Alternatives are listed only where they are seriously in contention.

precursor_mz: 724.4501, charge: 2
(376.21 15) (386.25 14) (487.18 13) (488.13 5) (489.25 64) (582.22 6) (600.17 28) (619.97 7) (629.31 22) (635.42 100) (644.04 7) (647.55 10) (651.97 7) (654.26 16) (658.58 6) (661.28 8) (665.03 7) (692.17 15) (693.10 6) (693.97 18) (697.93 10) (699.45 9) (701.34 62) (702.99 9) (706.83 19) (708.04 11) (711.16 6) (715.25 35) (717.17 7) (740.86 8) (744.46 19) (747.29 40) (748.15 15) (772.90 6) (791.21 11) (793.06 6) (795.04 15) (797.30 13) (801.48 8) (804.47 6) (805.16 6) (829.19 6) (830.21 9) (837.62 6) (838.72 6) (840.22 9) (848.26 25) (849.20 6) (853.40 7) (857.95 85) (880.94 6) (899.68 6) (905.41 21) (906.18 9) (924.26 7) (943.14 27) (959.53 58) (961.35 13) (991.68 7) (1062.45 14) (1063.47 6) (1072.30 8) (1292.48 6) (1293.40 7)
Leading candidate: [TMT6plex]-GVTLFPDIK[TMT6plex], probability 99%
PTMs: a TMT 6/10/11-plex tag on the N-terminus and a TMT 6/10/11-plex tag on K9 | Share of listed intensity explained: 40% | Backbone bonds with an ion: 6 of 8 | Protein: Calsyntenin-2 (Clstn2, Q9ER65) | Measured neutral mass: 1446.886 Da
Ion assignments:
y1	376.21
b2	386.25
b3	487.18
b3 iso1	488.13
y2	489.25
b4-H2O	582.22
b4	600.17
y4	701.34
p-H2O++	715.25
b5	747.29
b5 iso1	748.15
y5	848.26
y5 iso1	849.20
b7	959.53
y6	961.35
y7	1062.45
y7 iso1	1063.47

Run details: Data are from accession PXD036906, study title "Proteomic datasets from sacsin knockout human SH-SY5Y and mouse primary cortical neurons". The sample originates from Mus musculus. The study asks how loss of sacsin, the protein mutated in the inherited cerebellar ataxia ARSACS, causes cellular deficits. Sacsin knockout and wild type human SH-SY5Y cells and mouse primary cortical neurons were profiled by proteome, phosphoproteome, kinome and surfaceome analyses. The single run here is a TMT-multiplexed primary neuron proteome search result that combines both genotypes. The digest was prepared with trypsin. Fragmentation was carried out by CID. Fragment masses are of low resolution, good to about 0.5 m/z.